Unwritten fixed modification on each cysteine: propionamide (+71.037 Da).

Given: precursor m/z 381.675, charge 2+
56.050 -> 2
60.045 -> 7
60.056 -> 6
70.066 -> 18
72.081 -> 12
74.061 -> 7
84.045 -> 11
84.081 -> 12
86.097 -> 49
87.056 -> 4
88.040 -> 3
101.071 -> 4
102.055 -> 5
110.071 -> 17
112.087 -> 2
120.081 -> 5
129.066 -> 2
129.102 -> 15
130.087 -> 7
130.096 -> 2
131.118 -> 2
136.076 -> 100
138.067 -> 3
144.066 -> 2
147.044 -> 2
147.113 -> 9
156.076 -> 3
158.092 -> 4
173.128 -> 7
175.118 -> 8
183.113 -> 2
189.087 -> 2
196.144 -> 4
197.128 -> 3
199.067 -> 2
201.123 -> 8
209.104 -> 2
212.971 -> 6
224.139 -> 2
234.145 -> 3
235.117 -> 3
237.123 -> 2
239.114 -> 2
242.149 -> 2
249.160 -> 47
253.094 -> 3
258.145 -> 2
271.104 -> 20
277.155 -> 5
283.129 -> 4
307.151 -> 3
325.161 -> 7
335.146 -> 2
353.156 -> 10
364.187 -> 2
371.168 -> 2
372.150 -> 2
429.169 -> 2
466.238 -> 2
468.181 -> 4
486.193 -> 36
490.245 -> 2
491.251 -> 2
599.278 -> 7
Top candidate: YLGGTHD
ID confidence: 98%
Other possibilities: -
Formula: C33H47N9O12
Monoisotopic mass: 761.3344 Da
Share of listed intensity explained: 59%
Observed mass: 761.335 Da
Cleavage: one end was not made by the enzyme
Residues whose order the peaks leave open: H6-D7
Fragment matches: 74.06 (imm(T)), 86.10 (imm(L/I)), 88.04 (imm(D)), 110.07 (imm(H)), 136.08 (imm(Y)), 239.11 (internal TH), 249.16 (a2), 253.09 (y2-H2O), 271.10 (y2), 277.16 (b2), 353.16 (internal GGTH), 372.15 (y3), 429.17 (y4), 468.18 (y5-H2O), 486.19 (y5), 599.28 (y6)

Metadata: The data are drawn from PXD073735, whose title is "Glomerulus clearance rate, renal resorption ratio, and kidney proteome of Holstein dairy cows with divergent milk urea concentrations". Source species: Bos taurus. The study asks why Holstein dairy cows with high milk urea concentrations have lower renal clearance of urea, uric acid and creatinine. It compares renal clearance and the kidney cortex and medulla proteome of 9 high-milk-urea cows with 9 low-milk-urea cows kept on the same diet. Experimental condition: strain: German Holstein; material: kidney cortex and medulla; medium: total mixed ration, 15% crude protein. Peptides were produced with trypsin as the protease. The spectra were recorded on Q Exactive HF.